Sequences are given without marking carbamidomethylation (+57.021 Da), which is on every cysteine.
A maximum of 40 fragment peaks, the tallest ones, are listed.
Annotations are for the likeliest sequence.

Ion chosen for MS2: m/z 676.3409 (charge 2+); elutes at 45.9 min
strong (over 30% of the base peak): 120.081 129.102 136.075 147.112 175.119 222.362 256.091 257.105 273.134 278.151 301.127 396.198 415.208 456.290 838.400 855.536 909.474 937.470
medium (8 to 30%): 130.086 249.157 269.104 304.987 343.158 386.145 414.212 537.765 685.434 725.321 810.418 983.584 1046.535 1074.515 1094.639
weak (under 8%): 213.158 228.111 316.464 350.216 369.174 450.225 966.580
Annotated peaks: [(120.081, "imm F"), (129.102, "y1-H2O"), (130.086, "y1-NH3"), (136.075, "imm Y"), (147.112, "y1"), (278.151, "y2"), (350.216, "int(LVH)"), (415.208, "y3"), (537.765, "b8^2"), (725.321, "b5"), (838.400, "b6"), (909.474, "a7"), (937.470, "b7"), (1046.535, "a8"), (1074.515, "b8")]
Candidate: RYEEFLVHMK
Estimated probability: 0.99
Modifications: none; Formula: C62H94N16O16S; Precursor error: -6.1 ppm; Intensity explained: 49%; Cleavages seen: 5 of 9; Protein's organism: Mus musculus; Residues whose order the peaks leave open: R1-F5

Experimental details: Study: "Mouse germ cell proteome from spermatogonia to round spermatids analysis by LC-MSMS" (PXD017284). In terms of species, the sample is from Mus musculus. Conditions of this sample: material: male germ cells; fraction: fraction 3. Proteolysis was carried out with trypsin. The instrument was Q Exactive HF, and the fragmentation method was HCD.